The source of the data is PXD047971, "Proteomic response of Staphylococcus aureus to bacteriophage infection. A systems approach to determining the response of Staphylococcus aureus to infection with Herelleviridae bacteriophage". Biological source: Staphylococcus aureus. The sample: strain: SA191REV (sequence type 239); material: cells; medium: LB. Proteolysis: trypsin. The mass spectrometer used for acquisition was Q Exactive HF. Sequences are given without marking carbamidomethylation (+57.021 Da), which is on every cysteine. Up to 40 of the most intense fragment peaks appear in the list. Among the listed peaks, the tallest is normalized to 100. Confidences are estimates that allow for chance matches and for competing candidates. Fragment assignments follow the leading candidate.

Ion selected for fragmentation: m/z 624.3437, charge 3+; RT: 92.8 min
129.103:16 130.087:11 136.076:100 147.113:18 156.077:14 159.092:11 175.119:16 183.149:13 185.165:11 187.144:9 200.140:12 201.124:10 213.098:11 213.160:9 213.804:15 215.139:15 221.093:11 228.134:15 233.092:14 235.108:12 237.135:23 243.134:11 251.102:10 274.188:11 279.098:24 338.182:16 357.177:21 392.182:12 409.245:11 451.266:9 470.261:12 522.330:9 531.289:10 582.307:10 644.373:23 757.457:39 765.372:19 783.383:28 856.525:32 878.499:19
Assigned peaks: y1 147.11, y3 409.25, y4 522.33, y7 878.50, b2 237.14, b3 338.18, b4 451.27, b5 582.31, b7 783.38, y1-H2O 129.10, y1-NH3 130.09, b7-H2O 765.37, internal NIE 357.18, internal LNIE 470.26, imm(Y) 136.08
Candidate: VHTIMSNPLNIELYVK
Conf.: near certain, 99%
Modified residues: none
Chemical formula: C85H139N21O24S
Calculated mass: 1870.0023 Da
Precursor error: +3.7 ppm
Cleavages seen: 9 of 15
Species: Staphylococcus aureus